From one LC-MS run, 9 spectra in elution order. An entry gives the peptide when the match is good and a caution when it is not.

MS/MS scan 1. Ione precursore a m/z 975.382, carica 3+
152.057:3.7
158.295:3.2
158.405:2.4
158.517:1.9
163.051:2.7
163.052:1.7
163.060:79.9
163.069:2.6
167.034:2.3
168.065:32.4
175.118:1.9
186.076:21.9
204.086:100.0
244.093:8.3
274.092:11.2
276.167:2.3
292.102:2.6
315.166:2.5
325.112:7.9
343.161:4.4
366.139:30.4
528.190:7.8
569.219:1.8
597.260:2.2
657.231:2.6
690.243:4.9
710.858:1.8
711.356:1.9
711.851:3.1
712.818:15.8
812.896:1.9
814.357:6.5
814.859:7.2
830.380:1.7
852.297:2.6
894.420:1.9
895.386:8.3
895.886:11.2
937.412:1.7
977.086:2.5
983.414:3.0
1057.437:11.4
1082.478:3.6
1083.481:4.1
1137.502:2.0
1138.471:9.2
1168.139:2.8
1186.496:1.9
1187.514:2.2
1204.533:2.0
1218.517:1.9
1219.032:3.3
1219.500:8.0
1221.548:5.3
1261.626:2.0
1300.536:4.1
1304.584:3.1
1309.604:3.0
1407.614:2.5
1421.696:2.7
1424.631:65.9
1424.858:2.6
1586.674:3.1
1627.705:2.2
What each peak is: ox HexNAc-2H2O (168.07), y1 (175.12), ox HexNAc-H2O (186.08), ox HexNAc (204.09), b3 (244.09), y2 (276.17), a4 (315.17), b4 (343.16), ox HexHexNAc (366.14), ox Hex2HexNAc (528.19), Y3^3 (597.26), Y1^2 (712.82), Y2^2 (814.36), Y2^2 M+1 (814.86), Y3^2 (895.39), Y3^2 M+1 (895.89), Y5^2 (1057.44), Y0 (1221.55), Y1 (1424.63), Y2 (1627.71)
Peptide call: DAGVVC[+57.0215]TNETR carrying about 1703 Da of N-glycan of unsettled composition, strong

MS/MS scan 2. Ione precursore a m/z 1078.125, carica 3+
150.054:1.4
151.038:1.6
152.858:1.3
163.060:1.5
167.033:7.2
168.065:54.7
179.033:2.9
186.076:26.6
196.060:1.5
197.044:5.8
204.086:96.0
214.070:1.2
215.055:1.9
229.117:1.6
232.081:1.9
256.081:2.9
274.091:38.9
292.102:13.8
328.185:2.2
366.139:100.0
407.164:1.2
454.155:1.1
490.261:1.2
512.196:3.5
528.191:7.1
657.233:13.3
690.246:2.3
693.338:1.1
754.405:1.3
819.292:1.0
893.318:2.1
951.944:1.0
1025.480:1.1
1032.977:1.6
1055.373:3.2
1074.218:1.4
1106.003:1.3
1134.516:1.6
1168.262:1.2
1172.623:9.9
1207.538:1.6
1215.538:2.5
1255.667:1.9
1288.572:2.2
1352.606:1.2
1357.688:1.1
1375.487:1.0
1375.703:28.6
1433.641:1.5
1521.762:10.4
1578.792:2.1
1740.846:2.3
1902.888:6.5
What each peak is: ox HexNAc-2H2O (168.07), ox HexNAc-H2O (186.08), ox HexNAc (204.09), b2 (229.12), ox NeuAc-H2O (274.09), ox NeuAc (292.10), b3 (328.19), ox HexHexNAc (366.14), y5 (490.26), ox HexHexNAcFuc (512.20), ox Hex2HexNAc (528.19), ox HexHexNAcNeuAc (657.23), b7 (754.41), Y4^2 (951.94), Y5^2 (1032.98), Y0 (1172.62), Y1 (1375.70), Y1+Fuc (1521.76), Y2 (1578.79), Y3 (1740.85), Y4 (1902.89)
Peptide call: DLVVQQAGTN[+2059.7349]K, strong

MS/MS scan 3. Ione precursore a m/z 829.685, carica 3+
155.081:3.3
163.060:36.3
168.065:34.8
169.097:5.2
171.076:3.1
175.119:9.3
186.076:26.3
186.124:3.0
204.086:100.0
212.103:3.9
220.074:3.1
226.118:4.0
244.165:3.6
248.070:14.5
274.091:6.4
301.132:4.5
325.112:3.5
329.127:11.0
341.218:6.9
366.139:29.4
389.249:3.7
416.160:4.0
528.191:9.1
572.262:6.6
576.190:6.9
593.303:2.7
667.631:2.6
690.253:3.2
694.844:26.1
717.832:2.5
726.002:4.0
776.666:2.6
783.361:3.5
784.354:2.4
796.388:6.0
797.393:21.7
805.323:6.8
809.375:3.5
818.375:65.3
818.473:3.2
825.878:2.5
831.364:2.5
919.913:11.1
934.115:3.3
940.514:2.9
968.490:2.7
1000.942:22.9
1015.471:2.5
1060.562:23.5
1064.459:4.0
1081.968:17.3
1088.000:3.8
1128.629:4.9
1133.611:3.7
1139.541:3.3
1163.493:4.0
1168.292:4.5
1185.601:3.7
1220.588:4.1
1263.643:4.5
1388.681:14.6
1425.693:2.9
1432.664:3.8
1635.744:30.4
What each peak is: internal-PG (155.08), ox HexNAc-2H2O (168.07), internal-PA (169.10), y1 (175.12), ox HexNAc-H2O (186.08), y3-18^2 (186.12), ox HexNAc (204.09), a2 (220.07), b2 (248.07), internal-C[+57.0215]PA (329.13), ox HexHexNAc (366.14), y3 (389.25), b4 (416.16), ox Hex2HexNAc (528.19), b5 (576.19), y11^2 (593.30), Y3^3 (667.63), Y1^2 (818.38), Y2^2 (919.91), Y3^2 (1000.94), Y4^2 (1081.97), y11 (1185.60), Y0 (1432.66), Y1 (1635.74)
Peptide call: SC[+57.0215]PAC[+57.0215]PGSNITIR plus an N-glycan near 1054 Da; its composition is open, strong

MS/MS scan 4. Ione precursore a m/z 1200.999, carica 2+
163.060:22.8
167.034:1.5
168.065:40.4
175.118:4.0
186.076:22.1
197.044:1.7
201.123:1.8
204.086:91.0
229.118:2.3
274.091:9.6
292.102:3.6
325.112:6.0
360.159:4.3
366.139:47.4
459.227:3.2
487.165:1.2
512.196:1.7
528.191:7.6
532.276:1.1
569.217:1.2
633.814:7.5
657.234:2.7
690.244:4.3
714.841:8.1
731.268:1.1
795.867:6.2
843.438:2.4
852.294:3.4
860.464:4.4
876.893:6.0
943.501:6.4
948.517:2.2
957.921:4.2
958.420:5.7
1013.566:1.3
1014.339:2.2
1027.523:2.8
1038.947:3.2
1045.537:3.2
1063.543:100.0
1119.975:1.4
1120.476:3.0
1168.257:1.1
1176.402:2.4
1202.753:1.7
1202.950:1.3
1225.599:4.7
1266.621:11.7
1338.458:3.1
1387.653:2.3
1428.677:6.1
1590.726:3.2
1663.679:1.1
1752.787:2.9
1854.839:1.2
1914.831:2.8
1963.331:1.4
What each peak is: ox HexNAc-2H2O (168.07), y1 (175.12), ox HexNAc-H2O (186.08), a2 (201.12), ox HexNAc (204.09), b2 (229.12), b3 (360.16), ox HexHexNAc (366.14), b4 (459.23), ox Hex2HexNAc (528.19), Y1^2 (532.28), Y2^2 (633.81), Y3^2 (714.84), Y4^2 (795.87), Y0 (860.46), Y5^2 (876.89), Y1 (1063.54), Y2 (1266.62), Y3 (1428.68), Y4 (1590.73), Y5 (1752.79)
Peptide call: DLMVINR plus an N-glycan near 1541 Da; its composition is open, strong

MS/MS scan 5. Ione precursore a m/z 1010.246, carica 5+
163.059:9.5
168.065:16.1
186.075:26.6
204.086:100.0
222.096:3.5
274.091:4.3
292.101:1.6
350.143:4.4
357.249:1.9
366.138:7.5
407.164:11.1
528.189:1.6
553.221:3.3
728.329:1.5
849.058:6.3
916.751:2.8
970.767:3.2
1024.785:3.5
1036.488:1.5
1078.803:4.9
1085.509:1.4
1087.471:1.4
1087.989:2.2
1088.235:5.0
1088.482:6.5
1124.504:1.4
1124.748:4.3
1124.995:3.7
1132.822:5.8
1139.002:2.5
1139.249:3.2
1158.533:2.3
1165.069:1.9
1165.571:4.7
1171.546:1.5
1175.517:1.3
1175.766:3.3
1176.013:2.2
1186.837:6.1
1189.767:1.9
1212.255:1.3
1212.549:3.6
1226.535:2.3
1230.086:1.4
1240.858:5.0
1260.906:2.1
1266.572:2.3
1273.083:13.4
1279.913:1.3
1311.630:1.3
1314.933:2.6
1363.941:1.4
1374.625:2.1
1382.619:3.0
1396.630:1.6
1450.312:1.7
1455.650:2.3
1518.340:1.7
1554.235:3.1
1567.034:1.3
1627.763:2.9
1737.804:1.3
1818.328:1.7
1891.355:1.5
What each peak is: none made
Peptide call: no peptide assigned

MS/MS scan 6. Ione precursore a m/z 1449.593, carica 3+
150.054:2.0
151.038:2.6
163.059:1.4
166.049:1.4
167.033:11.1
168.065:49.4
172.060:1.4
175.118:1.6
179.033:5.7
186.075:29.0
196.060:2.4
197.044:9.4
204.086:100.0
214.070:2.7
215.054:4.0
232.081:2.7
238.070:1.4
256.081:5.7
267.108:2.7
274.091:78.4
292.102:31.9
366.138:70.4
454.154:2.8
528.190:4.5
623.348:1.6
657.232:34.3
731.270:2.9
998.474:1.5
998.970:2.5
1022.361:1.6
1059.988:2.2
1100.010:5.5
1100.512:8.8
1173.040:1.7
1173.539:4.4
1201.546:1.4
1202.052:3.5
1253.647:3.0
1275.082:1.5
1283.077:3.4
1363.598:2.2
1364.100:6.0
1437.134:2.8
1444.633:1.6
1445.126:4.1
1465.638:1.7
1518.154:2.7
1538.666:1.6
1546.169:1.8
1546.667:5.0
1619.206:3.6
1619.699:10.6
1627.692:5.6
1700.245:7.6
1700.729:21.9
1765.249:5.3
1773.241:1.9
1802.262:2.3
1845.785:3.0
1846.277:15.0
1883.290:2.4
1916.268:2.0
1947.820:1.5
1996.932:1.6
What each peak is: ox HexNAc-2H2O (168.07), y1 (175.12), ox HexNAc-H2O (186.08), ox HexNAc (204.09), b2 (267.11), ox NeuAc-H2O (274.09), ox NeuAc (292.10), ox HexHexNAc (366.14), ox Hex2HexNAc (528.19), y5 (623.35), ox HexHexNAcNeuAc (657.23), Y0^2 (998.47), Y0^2 M+1 (998.97), Y1^2 (1100.01), Y1^2 M+1 (1100.51), Y1+Fuc^2 (1173.04), Y1+Fuc^2 M+1 (1173.54), Y2^2 (1201.55), Y2^2 M+1 (1202.05), y10 (1253.65), Y4^2 (1363.60), Y4^2 M+1 (1364.10), Y5^2 (1444.63), Y5^2 M+1 (1445.13)
Peptide call: HEN[+2350.8304]TSSSPIQYEFSLTR, strong

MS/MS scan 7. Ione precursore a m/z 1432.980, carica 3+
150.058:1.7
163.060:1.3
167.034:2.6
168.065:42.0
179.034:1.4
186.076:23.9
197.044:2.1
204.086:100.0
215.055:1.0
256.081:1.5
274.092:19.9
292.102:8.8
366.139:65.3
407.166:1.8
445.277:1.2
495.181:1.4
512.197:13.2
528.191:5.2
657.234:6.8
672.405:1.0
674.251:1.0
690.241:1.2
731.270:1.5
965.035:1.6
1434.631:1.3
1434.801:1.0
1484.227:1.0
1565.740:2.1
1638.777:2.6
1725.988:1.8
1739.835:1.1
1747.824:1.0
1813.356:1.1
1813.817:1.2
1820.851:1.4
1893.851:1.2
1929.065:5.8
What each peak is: none made
Peptide call: no peptide assigned

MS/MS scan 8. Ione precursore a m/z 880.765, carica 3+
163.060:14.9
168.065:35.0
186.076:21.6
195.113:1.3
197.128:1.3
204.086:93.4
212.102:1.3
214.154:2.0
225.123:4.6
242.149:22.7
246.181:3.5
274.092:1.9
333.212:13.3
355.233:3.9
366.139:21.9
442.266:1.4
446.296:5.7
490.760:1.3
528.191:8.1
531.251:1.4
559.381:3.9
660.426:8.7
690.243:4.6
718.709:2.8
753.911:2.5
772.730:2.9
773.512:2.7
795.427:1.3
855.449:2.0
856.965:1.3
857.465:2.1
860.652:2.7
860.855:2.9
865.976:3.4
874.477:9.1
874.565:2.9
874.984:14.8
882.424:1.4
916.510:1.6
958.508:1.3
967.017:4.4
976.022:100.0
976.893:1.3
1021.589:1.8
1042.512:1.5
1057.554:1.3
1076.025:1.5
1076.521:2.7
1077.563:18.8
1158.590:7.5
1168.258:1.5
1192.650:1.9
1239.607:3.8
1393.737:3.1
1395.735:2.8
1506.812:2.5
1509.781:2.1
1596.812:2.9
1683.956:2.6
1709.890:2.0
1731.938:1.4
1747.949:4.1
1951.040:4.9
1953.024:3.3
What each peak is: ox HexNAc-2H2O (168.07), ox HexNAc-H2O (186.08), ox HexNAc (204.09), a2 (214.15), b2-17 (225.12), b2 (242.15), y2 (246.18), y3 (333.21), b3 (355.23), ox HexHexNAc (366.14), b4 (442.27), y4 (446.30), ox Hex2HexNAc (528.19), y5 (559.38), y6 (660.43), Y2^3 (718.71), y14^2 (753.91), Y3^3 (772.73), y7 (773.51), Y0^2 (874.48), y8 (874.57), Y0^2 M+1 (874.98), Y1^2 (976.02), y9 (1021.59), Y2^2 (1077.56), Y3^2 (1158.59), y11 (1192.65), Y4^2 (1239.61), y13 (1393.74), y14 (1506.81), Y0 (1747.95), Y1 (1951.04)
Peptide call: LQLSNGN[+892.3172]M[+15.9949]TLTLLSVK, strong

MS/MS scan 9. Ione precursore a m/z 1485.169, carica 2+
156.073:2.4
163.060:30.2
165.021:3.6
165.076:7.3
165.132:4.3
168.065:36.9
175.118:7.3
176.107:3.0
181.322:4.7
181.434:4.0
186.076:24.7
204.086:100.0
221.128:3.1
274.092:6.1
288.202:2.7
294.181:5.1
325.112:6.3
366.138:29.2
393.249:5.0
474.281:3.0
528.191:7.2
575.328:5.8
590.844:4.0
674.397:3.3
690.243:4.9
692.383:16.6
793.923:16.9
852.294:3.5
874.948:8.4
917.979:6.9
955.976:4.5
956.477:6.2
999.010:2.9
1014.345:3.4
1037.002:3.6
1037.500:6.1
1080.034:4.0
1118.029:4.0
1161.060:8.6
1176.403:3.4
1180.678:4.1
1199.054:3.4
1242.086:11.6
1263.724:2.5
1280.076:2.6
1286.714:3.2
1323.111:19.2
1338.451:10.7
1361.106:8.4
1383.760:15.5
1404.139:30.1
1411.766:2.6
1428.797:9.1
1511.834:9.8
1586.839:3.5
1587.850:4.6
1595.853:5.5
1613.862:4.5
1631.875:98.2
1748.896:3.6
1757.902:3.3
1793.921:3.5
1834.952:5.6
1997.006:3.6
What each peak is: ox HexNAc-2H2O (168.07), y1 (175.12), ox HexNAc-H2O (186.08), ox HexNAc (204.09), a2 (221.13), y2 (288.20), internal-PPV (294.18), ox HexHexNAc (366.14), internal-PPVV (393.25), y3 (474.28), ox Hex2HexNAc (528.19), y4 (575.33), y10^2 (590.84), y5 (674.40), Y2^2 (917.98), Y3^2 (999.01), Y4^2 (1080.03), Y5^2 (1161.06), y10 (1180.68), y11-18 (1263.72), Y0 (1428.80), Y1 (1631.88), Y2 (1834.95), Y3 (1997.01)
Peptide call: FTPPVVNVTWLR with an N-glycan of about 1541 Da, composition not settled, strong

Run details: Protein digestion was performed with trypsin. Method used for fragmentation: HCD.